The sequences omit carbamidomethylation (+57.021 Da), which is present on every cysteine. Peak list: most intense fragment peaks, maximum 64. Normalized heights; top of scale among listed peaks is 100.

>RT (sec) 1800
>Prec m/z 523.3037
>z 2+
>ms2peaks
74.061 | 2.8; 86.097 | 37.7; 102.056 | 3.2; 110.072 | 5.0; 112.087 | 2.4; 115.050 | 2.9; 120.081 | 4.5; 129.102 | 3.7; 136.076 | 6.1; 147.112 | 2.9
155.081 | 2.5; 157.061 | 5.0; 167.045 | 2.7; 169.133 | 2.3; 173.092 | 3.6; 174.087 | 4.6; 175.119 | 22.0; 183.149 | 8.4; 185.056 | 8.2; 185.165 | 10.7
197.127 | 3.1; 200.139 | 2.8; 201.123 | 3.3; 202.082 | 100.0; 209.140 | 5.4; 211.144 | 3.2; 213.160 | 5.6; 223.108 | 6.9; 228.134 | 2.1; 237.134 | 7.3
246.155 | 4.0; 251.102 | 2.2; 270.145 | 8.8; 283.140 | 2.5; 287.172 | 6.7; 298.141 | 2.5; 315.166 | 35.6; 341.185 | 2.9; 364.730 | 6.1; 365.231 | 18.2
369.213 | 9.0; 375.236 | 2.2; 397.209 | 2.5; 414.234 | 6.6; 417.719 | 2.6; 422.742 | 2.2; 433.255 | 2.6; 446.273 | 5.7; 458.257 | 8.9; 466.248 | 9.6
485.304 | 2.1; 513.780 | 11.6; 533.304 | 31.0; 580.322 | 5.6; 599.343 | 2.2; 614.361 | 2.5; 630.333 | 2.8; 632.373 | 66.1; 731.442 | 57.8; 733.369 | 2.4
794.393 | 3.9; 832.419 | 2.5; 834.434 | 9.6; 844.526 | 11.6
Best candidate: SNIVVSATVR (firm)
Formula: C44H80N14O15 | Calculated mass: 1044.5928 Da | Precursor mass error: +0.1 ppm | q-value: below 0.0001 | Protein: Pseudouridine-5'-phosphate glycosidase (psuG, Q0RBB8) | Neutral mass: 1044.593 Da
What each peak is:
ion	m/z
immonium T	74.061
immonium L/I	86.097
immonium R-NH3	112.087
internal-AT-H2O	155.081
internal-AT	173.092
a_2	174.087
y_1	175.119
b_2-NH3	185.056
internal-IV-CO	185.165
internal-NI-CO	200.139
internal-TV	201.123
b_2	202.082
internal-IV	213.160
internal-NI	228.134
a_3	287.172
b_3-NH3	298.141
b_3	315.166
y_3	375.236
b_4-NH3	397.209
b_4	414.234
y_4	446.273
y_5	533.304
y_6-H2O	614.361
y_6	632.373
y_7	731.442
y_8	844.526

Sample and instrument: Organism: Frankia alni ACN14a. The sample: strain: ACN14a. Digestion protease: trypsin. Analysis was carried out on Q Exactive.